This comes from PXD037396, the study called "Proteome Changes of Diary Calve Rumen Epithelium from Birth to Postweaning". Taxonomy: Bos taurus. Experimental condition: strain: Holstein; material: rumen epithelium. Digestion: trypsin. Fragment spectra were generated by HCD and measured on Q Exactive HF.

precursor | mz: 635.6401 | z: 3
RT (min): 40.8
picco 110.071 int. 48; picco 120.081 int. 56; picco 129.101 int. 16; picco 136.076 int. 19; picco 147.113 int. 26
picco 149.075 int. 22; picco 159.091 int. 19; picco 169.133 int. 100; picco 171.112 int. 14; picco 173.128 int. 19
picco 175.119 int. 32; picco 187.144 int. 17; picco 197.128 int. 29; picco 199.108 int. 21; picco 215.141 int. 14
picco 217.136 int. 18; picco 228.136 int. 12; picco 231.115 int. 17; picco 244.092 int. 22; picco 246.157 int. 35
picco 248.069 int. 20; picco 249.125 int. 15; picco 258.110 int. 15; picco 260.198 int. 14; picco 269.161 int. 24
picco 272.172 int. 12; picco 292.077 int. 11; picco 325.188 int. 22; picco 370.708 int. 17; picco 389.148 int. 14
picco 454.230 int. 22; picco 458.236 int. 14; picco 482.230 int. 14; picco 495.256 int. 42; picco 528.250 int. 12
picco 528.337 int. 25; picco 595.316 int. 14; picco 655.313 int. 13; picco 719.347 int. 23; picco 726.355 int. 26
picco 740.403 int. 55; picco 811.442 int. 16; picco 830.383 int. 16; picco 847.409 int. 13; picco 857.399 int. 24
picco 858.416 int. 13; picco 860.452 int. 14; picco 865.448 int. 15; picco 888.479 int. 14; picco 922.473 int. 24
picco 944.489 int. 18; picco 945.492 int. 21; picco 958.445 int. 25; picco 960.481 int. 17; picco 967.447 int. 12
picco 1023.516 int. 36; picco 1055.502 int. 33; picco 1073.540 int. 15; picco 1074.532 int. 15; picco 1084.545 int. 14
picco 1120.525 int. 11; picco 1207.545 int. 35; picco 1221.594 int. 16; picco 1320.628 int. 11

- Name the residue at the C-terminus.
  L/I, that is, leucine or isoleucine.

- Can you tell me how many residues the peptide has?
  16 residues in total.

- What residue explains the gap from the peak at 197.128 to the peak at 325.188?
  Between the peaks lies a gap of 128.060, matching glutamine (Q), for which the residue mass is 128.059.

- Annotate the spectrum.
  y2 at 269.161; y4 at 495.256; y6 at 719.347; y7 at 847.409; y8 at 960.481; y9 at 1120.525; y10 at 1207.545; y11 at 1320.628; y12²⁺ at 726.355; b2 at 197.128; b3 at 325.188; b4 at 454.230; y7-NH3 at 830.383; a2 at 169.133; int QEM at 389.148; imm. H at 110.071

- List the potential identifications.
  PVQEMLSC[+57.0215]LQSHPEHI
Est. probability: 0.99

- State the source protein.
  Glycerol-3-phosphate dehydrogenase [NAD(+)] (GPD1L, A6QQR7), residues 336 to 351; it is shared, with other genes numbering 1.

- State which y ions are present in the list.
  y2, y4, y6, y7, y8, y9, y10, y11 and y12.